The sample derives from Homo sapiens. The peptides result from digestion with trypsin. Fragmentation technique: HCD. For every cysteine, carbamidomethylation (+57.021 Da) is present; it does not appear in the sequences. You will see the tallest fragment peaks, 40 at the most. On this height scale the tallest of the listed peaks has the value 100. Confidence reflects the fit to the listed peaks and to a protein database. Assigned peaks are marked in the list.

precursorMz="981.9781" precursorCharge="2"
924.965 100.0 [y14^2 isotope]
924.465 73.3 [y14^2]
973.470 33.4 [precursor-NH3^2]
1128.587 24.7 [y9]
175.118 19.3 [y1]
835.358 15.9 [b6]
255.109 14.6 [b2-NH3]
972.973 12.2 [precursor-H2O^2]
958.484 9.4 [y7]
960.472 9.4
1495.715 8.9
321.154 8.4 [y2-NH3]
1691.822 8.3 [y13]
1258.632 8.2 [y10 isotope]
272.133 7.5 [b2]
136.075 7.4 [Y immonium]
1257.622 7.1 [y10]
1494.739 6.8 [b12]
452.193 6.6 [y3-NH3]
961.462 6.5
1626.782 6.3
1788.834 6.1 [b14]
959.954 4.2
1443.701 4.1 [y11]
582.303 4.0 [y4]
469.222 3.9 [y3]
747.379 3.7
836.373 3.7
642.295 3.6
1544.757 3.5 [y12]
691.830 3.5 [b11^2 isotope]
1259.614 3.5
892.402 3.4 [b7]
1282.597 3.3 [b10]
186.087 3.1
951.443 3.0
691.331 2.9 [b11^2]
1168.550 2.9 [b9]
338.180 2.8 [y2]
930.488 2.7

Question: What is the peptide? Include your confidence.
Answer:
1. DRFTWEGLYNVLMYR [confident]

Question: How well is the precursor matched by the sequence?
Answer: The mass error is -2.1 ppm, as the calculated m/z is 981.9802.